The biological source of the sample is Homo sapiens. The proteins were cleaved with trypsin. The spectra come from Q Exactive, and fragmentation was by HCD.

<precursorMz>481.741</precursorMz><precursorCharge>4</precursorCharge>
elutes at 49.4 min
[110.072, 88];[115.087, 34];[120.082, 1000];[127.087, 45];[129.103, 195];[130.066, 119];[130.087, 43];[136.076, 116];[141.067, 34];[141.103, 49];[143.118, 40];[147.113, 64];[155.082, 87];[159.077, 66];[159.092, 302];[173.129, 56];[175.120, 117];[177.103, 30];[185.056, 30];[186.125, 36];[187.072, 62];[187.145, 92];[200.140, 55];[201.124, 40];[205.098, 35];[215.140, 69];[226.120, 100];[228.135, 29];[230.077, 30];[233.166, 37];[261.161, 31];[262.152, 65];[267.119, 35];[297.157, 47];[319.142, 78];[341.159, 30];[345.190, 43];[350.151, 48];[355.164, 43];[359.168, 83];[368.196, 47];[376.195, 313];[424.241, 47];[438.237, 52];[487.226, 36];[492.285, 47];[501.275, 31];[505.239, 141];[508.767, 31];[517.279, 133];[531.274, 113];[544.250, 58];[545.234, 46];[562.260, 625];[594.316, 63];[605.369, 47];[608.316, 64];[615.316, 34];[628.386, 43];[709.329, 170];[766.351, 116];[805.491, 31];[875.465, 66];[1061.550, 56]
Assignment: DKEGK[+57.0215]FLWPGFGENSR [0.35] or DK[+57.0215]EGKFLWPGFGENSR [0.15] or [+57.0215]-DKEGKFLWPGFGENSR [0.15]
Annotation (top candidate): 120.082: immonium F; 562.260: y5; 376.195: y3; 159.092: immonium W; 709.329: y6; 505.239: y4; 175.120: y1; 766.351: y7; 531.274: b8(2+); 226.120: b2-H2O; 155.082: internal PG; 359.168: y3-NH3; 875.465: b7; 159.077: internal EG-CO; 262.152: y2; 608.316: b10(2+); 187.072: internal EG; 544.250: y5-H2O; 1061.550: b8; 438.237: b7(2+); 545.234: y5-NH3; 127.087: internal PG-CO; 355.164: y6(2+); 233.166: internal FL-CO; 487.226: y4-H2O; 205.098: internal GF; 615.316: b5; 261.161: internal FL; 177.103: internal GF-CO; 341.159: internal WPG